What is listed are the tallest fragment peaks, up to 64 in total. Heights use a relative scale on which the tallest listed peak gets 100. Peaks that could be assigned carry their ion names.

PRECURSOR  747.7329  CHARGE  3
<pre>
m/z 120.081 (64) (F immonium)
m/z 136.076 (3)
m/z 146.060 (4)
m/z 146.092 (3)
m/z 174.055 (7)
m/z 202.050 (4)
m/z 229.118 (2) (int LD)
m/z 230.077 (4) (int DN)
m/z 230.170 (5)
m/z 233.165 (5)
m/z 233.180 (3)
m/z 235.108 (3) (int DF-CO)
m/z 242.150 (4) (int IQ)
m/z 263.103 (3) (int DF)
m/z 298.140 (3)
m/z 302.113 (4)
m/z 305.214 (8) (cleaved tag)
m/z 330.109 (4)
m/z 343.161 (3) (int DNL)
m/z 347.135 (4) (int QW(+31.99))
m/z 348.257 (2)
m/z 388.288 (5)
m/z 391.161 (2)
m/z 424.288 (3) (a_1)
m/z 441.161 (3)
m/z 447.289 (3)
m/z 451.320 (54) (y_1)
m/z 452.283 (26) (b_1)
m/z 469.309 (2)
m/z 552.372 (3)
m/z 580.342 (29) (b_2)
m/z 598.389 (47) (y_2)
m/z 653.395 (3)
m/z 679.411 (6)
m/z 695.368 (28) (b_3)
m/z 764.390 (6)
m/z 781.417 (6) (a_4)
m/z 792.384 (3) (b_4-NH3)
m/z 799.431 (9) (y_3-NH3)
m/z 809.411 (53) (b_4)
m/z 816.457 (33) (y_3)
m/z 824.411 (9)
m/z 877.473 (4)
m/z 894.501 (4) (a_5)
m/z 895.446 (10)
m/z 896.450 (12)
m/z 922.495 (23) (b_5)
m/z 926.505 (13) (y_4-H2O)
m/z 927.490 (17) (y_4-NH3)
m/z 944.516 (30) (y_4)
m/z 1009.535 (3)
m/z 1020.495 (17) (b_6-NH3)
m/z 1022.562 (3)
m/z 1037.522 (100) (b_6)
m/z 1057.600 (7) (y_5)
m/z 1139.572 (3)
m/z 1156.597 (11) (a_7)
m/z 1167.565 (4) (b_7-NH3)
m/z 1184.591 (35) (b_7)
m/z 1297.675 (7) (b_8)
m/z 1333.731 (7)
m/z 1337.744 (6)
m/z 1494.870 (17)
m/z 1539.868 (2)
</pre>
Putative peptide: (+304.21)-FQDNLDFIQW(+31.99)FK(+304.21) (0.90)
Modifications: a TMTpro tag on the N-terminus, dioxidation on W10 and a TMTpro tag on K12
Formula: C94[13C]14H155N19[15N]4O28
Precursor mass error: +0.3 ppm
Bonds covered: 11 of 11
Neutral mass: 2240.177 Da
Residues the ladder does not order: none

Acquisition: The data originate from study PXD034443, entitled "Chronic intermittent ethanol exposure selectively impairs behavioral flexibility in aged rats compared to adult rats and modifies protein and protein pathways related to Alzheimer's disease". Sampled organism(s): Rattus norvegicus. Experimental condition: material: hippocampus; time: aged (70 weeks old at start); tmt mix: ethanol gavage and water gavage rats; fraction: 15. The digest was prepared with trypsin. What were the spectra measured on? Q Exactive HF.